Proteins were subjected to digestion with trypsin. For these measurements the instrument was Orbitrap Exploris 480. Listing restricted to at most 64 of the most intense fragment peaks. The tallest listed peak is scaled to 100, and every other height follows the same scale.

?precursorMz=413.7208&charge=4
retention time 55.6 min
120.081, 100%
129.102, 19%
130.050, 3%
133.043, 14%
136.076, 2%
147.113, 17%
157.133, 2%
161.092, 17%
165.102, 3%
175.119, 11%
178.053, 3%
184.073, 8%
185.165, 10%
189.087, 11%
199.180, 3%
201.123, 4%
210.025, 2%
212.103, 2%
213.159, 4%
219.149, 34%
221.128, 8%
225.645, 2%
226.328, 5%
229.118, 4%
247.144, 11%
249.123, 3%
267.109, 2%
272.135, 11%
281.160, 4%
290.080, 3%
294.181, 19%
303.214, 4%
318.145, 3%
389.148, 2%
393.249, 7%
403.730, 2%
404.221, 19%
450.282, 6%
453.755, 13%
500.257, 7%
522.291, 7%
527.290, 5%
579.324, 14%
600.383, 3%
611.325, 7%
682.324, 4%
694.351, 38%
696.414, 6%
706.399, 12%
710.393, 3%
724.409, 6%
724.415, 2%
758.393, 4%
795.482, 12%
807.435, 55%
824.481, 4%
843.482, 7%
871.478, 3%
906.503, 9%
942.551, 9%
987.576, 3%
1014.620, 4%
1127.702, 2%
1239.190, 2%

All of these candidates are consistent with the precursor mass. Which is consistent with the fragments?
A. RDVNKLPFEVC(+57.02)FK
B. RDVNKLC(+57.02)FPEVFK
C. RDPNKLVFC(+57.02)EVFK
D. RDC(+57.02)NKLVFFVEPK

Candidate C, RDPNKLVFC(+57.02)EVFK. Match counts for b and y ions: 4 for A, 5 for B, 8 for C and 2 for D.

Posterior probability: 0.99
Fragment assignments:
m/z 147.113: y1
m/z 294.181: y2
m/z 393.249: y3
m/z 522.291: y4
m/z 682.324: y5
m/z 272.135: b2
m/z 611.325: b5
m/z 724.409: b6
m/z 129.102: y1-H2O
m/z 706.399: b6-H2O
m/z 403.730: b7-NH3^2
m/z 696.414: a6
m/z 389.148: int C(+57.02)EV
m/z 120.081: immonium F
m/z 133.043: immonium C(cam)
Likely also present: STFVLDEFKR, 3+, precursor 414.56. Ions: y1 175.119, b2 189.087, y2 303.214, y3 450.282, y4 579.324, y5 694.351, y6 807.435, y7 906.503